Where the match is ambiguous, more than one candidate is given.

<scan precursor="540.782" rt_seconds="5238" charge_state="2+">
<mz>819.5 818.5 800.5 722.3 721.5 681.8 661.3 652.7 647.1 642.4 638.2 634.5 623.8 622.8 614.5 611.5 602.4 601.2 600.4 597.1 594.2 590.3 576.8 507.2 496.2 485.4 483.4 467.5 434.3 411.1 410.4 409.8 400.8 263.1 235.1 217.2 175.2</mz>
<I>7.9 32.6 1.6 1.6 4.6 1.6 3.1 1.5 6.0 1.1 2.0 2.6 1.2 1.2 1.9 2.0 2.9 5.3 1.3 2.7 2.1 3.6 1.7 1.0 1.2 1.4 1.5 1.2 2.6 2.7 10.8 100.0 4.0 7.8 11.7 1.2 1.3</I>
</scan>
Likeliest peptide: DFPSLSSISK
Match probability: 99%
Modifications: none
Chemical formula: C48H77N11O17
Theoretical neutral mass: 1079.5499 Da
Share of listed intensity explained: 70%
Measured neutral mass: 1079.549 Da
Stretches of unproven order: D1-F2, L5-S6, S7-K10
Peak labels: a2 = 235.1, b2 = 263.1, y8-H2O++ = 400.8, y8++ = 409.8, y4 = 434.3, y6 = 634.5, y7 = 721.5, y7 13C = 722.3, y8 = 818.5

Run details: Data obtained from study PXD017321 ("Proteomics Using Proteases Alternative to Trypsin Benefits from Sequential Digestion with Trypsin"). This sample is of Schizosaccharomyces pombe OY26 origin. Cells lysed in RIPA with protease inhibitors, short in-gel run on 4-12% Bis-Tris gel, reduction/alkylation, in-gel digestion (AspN or GluC, 16 h), C18 StageTip desalting; nanoLC C18 110 min gradient, Orbitrap Elite, top-20 CID in ion trap. The protease here was Asp-N. The fragmentation method was CID, and the measurements were made on LTQ Orbitrap Elite. MS2 resolution: low (0.5 m/z tolerance).